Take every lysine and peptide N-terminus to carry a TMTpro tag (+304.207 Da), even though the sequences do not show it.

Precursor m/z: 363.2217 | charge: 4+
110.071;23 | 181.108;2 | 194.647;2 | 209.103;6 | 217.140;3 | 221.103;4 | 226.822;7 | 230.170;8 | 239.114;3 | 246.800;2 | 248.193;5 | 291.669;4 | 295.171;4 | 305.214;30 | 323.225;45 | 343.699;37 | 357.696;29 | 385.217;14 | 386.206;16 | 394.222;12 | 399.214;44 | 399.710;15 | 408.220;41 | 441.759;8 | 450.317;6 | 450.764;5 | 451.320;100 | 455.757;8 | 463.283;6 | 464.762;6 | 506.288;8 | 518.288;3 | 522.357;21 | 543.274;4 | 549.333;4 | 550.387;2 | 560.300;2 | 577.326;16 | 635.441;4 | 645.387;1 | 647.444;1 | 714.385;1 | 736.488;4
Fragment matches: 110.071 = imm H | 181.108 = internal AH-CO | 209.103 = internal AH | 221.103 = internal HT-H2O | 239.114 = internal HT | 305.214 = whole tag | 357.696 = b4^2+ | 399.214 = b5-H2O^2+ | 399.710 = b5-NH3^2+ | 408.220 = b5^2+ | 451.320 = y1 | 455.757 = b6-H2O^2+ | 464.762 = b6^2+ | 506.288 = b2 | 522.357 = y2 | 549.333 = a3 | 560.300 = b3-NH3 | 577.326 = b3 | 635.441 = y3 | 714.385 = b4 | 736.488 = y4
Peptide candidates:
#1 NSAHTLAK: near certain
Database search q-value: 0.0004 | Neutral mass: 1448.858 Da | Stretches of unproven order: N1-S2

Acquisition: The digestion used trypsin. What were the spectra measured on? Orbitrap Fusion Lumos.